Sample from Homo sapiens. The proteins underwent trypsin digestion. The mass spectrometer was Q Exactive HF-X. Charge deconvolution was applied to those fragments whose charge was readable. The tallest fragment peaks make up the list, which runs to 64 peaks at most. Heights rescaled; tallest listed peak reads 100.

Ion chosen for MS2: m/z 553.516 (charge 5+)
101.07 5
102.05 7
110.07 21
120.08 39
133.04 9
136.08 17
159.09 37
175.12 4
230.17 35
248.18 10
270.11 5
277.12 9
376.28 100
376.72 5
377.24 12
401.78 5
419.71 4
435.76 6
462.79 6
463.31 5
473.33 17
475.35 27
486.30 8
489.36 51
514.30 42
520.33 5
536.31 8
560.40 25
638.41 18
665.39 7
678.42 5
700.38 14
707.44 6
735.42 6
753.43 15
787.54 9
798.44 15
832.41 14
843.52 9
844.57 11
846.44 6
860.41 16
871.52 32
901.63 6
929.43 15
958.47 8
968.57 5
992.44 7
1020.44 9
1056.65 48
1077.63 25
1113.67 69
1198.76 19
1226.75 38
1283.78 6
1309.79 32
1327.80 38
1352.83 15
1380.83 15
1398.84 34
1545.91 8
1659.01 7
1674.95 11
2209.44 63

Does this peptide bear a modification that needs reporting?
Affirmative: a TMT 6/10/11-plex tag on the N-terminus, a TMT 6/10/11-plex tag on K3 and a TMT 6/10/11-plex tag on K20.

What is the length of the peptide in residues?
It contains 20 residues.

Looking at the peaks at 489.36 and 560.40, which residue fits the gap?
A difference of 71.04 is observed; it matches alanine (A), residue mass 71.04.

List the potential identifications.
(tmt)-TVK(tmt)GPDGLTAFEATDNQAIK(tmt) (99%)

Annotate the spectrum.
376.28,y1
1113.67,b7
489.36,y2
1056.65,b6
120.08,imm. F
1226.75,b8
1327.80,b9
230.17,tag ion
1398.84,b10
1309.79,b9-H2O
560.40,y3
1198.76,a8
1380.83,b10-H2O
844.57,b4
1674.95,b12
787.54,b3
277.12,internal FE
536.31,y8-H2O++
1545.91,b11
102.05,imm. E
270.11,internal GPD
101.07,imm. Q

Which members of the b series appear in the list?
b3, b4, b6, b7, b8, b9, b10, b11 and b12.

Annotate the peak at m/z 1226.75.
For m/z 1226.75, the assignment is b8: the first 8 residues (TVKGPDGL), charge 1+.

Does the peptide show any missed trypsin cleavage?
1, after K3.

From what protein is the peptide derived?
Myotrophin (MTPN, P58546), residues 95 to 114.